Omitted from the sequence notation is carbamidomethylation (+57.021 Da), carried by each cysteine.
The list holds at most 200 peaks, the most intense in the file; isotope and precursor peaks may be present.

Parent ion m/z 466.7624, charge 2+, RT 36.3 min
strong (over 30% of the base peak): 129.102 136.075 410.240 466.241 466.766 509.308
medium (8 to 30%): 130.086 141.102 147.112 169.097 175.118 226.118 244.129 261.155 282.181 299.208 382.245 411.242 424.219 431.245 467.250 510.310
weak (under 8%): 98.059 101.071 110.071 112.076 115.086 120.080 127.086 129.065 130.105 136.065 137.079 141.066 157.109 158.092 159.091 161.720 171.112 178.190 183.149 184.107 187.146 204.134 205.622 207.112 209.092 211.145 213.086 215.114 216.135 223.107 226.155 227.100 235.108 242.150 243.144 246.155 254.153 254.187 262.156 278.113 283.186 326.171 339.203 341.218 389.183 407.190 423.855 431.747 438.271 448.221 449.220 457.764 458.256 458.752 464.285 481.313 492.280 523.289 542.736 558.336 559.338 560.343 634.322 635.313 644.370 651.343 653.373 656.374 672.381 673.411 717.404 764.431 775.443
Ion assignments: y1 +K at 147.112, y4 +GGY at 424.219, y5 +V at 523.289, b2 +QP at 226.118, b3 +I at 339.203, b4 +A at 410.240, b5 +V at 509.308, y1-18 at 129.102, y1-17 at 130.086, y4-17 at 407.190, b2-17 at 209.092, b5-17 at 492.280, a1 at 101.071, a4 at 382.245, a5 at 481.313, precursor^2 at 466.766, internal AV at 171.112, internal PI-28 at 183.149, internal PI at 211.145, internal GGY at 278.113, internal PIA at 282.181, internal IAVG at 341.218, internal PIAVG at 438.271, immonium Y at 136.075, y1-18+i at 130.105, immonium Y+i at 137.079, internal PIA+i at 283.186, b4+i at 411.242, b5+i at 510.310
Likeliest peptide: QPIAVGGYK
Estimated confidence: 0.90
Modifications: none | Chemical formula: C43H69N11O12 | Explained intensity: 54% | Backbone bonds with an ion: 5 of 8 | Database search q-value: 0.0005 | Species: Homo sapiens | Termini: one end was not made by the enzyme

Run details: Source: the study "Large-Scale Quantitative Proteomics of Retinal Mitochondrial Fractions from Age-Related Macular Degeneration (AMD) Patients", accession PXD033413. The sample derives from Homo sapiens. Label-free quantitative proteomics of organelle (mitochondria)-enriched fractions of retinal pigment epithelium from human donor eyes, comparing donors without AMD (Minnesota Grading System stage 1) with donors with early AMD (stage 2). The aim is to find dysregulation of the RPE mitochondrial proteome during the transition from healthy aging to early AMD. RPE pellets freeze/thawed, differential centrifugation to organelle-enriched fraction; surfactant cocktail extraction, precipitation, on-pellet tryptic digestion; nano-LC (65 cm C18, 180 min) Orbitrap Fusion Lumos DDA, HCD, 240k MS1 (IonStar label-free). Recorded for this sample: material: retinal pigment epithelium, organelle-enriched fraction; clinical group: early AMD (Minnesota Grading System stage 2). Protease: trypsin. What were the spectra measured on? Orbitrap Fusion Lumos.